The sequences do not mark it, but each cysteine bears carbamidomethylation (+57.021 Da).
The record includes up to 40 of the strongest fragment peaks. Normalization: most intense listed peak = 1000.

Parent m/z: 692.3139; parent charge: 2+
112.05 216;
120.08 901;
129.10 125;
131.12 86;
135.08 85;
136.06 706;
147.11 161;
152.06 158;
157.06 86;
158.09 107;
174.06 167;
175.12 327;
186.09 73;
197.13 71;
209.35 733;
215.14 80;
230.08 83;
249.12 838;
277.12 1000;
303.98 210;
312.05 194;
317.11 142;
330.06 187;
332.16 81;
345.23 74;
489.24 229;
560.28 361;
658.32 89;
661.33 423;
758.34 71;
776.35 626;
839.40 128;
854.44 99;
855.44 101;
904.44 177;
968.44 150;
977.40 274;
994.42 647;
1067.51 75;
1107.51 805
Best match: FEIW[Dioxidation]DTAGQER
Match confidence: 90%
Theoretical neutral mass: 1382.6103 Da
Precursor mass error: +2.2 ppm
Explained intensity: 60%
Cleavages seen: 7 of 10
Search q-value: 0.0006
Neutral mass: 1382.613 Da
Order taken from the database: F1-E2, G8-E10
Peaks accounted for: 175.12 y1+ | 489.24 y4+ | 560.28 y5+ | 661.33 y6+ | 776.35 y7+ | 994.42 y8+ | 1107.51 y9+ | 277.12 b2+ | 158.09 y1-NH3+ | 758.34 y7-H2O+ | 977.40 y8-NH3+ | 249.12 a2+ | 332.16 int(IW[Dioxidation]) | 120.08 imm. F

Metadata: The analysed material came from Mus musculus. The sample: material: brain hemisphere dissociated cells; genotype: wild type (R6/2 littermate); treatment: UV cross-linked (254 nm); extract: oligo(dT) pull-down of RNA-bound peptides; method: Q Exactive HF, C18 nanoLC, DDA. Digestion enzyme: trypsin. These are HCD spectra.